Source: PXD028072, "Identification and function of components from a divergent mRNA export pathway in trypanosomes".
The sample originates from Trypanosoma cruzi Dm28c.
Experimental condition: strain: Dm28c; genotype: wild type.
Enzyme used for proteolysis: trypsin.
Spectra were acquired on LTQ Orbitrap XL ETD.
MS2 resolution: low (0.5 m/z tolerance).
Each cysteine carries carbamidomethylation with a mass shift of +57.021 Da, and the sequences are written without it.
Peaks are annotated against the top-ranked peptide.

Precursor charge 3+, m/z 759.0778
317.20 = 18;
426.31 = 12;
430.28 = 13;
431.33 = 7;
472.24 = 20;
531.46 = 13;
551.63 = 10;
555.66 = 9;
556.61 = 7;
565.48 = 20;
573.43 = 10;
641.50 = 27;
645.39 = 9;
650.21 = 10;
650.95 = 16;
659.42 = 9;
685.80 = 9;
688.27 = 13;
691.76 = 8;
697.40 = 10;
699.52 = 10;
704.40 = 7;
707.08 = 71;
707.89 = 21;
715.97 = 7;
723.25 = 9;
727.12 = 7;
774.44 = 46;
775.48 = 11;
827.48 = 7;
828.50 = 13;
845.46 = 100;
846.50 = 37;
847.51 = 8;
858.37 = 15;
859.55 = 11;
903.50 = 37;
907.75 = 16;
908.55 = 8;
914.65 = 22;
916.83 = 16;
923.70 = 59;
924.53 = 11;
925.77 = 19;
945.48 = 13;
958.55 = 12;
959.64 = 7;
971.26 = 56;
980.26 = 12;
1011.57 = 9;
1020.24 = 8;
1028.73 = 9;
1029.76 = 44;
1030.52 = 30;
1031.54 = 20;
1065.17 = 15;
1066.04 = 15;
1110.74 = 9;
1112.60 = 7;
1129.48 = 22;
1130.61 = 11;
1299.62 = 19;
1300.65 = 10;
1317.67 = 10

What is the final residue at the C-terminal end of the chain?
Residue: lysine (K).

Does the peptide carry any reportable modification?
No, none to report.

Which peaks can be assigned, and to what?
y3+ at 317.20 | y4+ at 430.28 | y5+ at 531.46 | y6+ at 659.42 | y7+ at 774.44 | y8+ at 845.46 | y9+ at 958.55 | y18++ at 925.77 | b5+ at 426.31 | b7+ at 688.27 | b9+ at 858.37 | b12+ at 1129.48 | b12++ at 565.48 | b14+ at 1317.67 | b15++ at 715.97 | b19++ at 923.70 | b20++ at 980.26 | b21++ at 1029.76 | b22++ at 1065.17 | y8-H2O+ at 827.48 | b14-H2O+ at 1299.62 | b15-H2O++ at 707.08 | b19-H2O++ at 914.65 | b20-H2O++ at 971.26 | y7+ 13C at 775.48 | y8+ 13C at 846.50 | y9+ 13C at 959.64 | b12+ 13C at 1130.61 | b14-H2O+ 13C at 1300.65

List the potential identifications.
IAAGIFDGLGDVSTLADQTIVAK [0.99]

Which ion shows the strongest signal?
What appears at m/z 845.46 is y8+, namely the last 8 residues (ADQTIVAK), charge 1+.

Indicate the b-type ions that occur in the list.
b5, b7, b9, b12, b14, b15, b19, b20, b21 and b22.

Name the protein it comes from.
Acetyl-coenzyme A synthetase (TCDM_08350, V5ASG2), residues 645 to 667.